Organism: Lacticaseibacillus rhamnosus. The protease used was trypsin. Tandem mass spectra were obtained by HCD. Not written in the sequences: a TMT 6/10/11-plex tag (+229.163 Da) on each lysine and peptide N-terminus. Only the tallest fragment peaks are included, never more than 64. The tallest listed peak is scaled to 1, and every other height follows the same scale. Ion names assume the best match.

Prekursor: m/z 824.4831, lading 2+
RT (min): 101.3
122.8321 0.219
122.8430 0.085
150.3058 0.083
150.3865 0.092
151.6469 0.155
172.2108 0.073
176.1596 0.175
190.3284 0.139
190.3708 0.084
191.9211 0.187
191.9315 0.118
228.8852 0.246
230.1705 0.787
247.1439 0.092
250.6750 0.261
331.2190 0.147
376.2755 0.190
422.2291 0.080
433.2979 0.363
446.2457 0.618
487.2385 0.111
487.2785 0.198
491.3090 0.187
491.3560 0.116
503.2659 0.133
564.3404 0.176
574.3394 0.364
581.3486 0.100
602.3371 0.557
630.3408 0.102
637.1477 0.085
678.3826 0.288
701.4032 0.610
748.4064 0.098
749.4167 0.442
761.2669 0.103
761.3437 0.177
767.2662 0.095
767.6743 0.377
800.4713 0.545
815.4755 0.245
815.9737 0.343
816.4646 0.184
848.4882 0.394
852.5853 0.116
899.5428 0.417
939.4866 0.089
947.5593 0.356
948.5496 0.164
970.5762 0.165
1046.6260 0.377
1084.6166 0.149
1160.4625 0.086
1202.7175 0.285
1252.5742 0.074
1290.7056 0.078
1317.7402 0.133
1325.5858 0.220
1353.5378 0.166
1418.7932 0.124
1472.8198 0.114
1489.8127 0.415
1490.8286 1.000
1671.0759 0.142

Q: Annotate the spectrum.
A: cleaved tag = 230.1705 | b1+ = 331.2190 | y1+ = 376.2755 | y2+ = 433.2979 | b2+ = 446.2457 | b3+ = 503.2659 | y3+ = 564.3404 | a4+ = 574.3394 | b4+ = 602.3371 | y4+ = 678.3826 | b5+ = 701.4032 | y5+ = 749.4167 | b6+ = 800.4713 | p-H2O++ = 815.4755 | p-NH3++ = 815.9737 | y6+ = 848.4882 | b7+ = 899.5428 | y7+ = 947.5593 | b8+ = 970.5762 | y8+ = 1046.6260 | b9+ = 1084.6166 | y10+ = 1202.7175 | y11+ = 1317.7402

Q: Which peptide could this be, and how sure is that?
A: TDGVVVVANMGK - high